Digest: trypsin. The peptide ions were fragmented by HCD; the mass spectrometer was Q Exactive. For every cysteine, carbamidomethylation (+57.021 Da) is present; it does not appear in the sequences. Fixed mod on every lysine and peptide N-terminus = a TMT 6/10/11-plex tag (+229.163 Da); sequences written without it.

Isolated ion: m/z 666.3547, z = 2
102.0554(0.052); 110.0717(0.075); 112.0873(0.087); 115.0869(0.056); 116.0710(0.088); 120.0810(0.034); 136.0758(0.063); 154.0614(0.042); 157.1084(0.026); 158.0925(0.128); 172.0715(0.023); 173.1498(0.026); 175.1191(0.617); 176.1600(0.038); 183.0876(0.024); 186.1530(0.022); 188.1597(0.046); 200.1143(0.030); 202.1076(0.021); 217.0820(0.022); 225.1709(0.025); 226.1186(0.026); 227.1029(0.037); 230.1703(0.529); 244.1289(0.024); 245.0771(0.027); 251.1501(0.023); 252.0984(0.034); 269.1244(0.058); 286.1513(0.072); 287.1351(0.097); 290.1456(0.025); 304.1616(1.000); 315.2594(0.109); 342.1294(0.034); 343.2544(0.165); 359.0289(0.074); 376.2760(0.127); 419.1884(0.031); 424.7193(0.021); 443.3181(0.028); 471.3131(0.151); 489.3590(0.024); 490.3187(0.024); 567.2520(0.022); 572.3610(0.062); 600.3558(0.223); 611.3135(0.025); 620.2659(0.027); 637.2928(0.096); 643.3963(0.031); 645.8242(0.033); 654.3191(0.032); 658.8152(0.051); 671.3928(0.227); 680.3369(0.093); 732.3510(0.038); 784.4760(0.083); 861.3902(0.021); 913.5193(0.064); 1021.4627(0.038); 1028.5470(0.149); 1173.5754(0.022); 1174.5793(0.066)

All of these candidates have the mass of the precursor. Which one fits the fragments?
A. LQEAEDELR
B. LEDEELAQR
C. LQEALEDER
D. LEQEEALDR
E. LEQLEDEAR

LQEALEDER, choice C. Matched b and y ion counts: 7 for A, 2 for B, 12 for C, 5 for D and 4 for E.

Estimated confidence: 99%
Marked peaks: imm(E) 102.0554; imm(R-NH3) 112.0873; y1-H2O 157.1084; y1-NH3 158.0925; y1 175.1191; internal ED-CO 217.0820; tag ion 230.1703; internal ED 245.0771; y2-H2O 286.1513; y2-NH3 287.1351; y2 304.1616; a1 315.2594; b1 343.2544; y3 419.1884; a2 443.3181; b2 471.3131; a3 572.3610; b3 600.3558; a4 643.3963; b4 671.3928; y6 732.3510; b5 784.4760; y7 861.3902; b6 913.5193; b7 1028.5470